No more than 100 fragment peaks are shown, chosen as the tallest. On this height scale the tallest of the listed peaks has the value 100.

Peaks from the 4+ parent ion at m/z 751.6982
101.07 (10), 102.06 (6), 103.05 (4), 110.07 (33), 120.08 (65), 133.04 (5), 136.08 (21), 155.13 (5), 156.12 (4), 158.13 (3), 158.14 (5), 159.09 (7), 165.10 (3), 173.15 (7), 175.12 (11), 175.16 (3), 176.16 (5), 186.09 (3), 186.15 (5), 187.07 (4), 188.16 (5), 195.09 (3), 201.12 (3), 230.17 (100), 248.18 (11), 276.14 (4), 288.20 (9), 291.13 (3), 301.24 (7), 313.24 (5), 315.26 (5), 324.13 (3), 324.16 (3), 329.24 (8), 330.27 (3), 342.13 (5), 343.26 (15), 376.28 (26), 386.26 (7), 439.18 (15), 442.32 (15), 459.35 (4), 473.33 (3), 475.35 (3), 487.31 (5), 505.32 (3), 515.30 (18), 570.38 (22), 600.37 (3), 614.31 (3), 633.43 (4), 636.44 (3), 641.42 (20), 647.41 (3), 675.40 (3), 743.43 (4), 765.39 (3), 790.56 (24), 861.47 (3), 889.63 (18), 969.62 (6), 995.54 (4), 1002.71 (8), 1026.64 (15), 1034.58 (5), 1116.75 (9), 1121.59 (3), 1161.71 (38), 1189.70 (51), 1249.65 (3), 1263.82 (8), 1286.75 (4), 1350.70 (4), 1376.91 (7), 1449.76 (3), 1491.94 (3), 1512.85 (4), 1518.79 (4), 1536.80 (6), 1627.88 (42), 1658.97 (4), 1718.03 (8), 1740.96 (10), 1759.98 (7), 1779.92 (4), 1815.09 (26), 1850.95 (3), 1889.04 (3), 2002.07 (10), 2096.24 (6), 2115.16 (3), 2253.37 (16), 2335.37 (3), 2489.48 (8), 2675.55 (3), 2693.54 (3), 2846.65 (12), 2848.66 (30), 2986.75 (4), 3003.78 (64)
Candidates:
- [TMT6plex]-VGEPK[TMT6plex]GYPPEDIFNLVGK[TMT6plex]K[TMT6plex]	99%
PTMs: a TMT 6/10/11-plex tag on the N-terminus, a TMT 6/10/11-plex tag on K5, a TMT 6/10/11-plex tag on K18 and a TMT 6/10/11-plex tag on K19; Molecular formula: C129[13C]16H231N27[15N]4O36; Theoretical neutral mass: 3002.7616 Da; Precursor error: +0.7 ppm; Intensity explained: 62%; Bonds covered: 15 of 18; Neutral mass: 3002.764 Da
Peaks accounted for:
y1: 376.28
y3: 790.56
y4: 889.63
y5: 1002.71
y6: 1116.75
y7: 1263.82
y8: 1376.91
y9: 1491.94
y11: 1718.03
y12: 1815.09
y16: 2489.48
y18: 2675.55
b1: 329.24
b2: 386.26
b3: 515.30
b5: 969.62
b6: 1026.64
b7: 1189.70
b8: 1286.75
b10: 1512.85
b11: 1627.88
b12: 1740.96
b14: 2002.07
b15: 2115.16
a1: 301.24
a3: 487.31
a7: 1161.71
prec: 3003.78
GE internal: 187.07
PPE internal: 324.16
PED internal: 342.13
PPED internal: 439.18
PK[TMT6plex]GY internal: 675.40
imm E: 102.06
imm F: 120.08
imm Y: 136.08
intact tag: 230.17

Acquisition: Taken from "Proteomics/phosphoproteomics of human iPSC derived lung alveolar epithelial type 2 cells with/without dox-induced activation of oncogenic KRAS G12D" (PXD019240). The sample under study is from Homo sapiens. The sample: strain: iPSC line with NKX2-1 GFP and SFTPC tdTomato reporters; material: iPSC-derived alveolar epithelial type 2 cells; genotype: doxycycline-inducible KRAS G12D in AAVS1; extract: whole proteome; tmt mix: doxycycline vs vehicle. enzyme=trypsin. What were the spectra measured on? Q Exactive HF-X. The software merged each recognised isotope cluster into one peak at charge 1.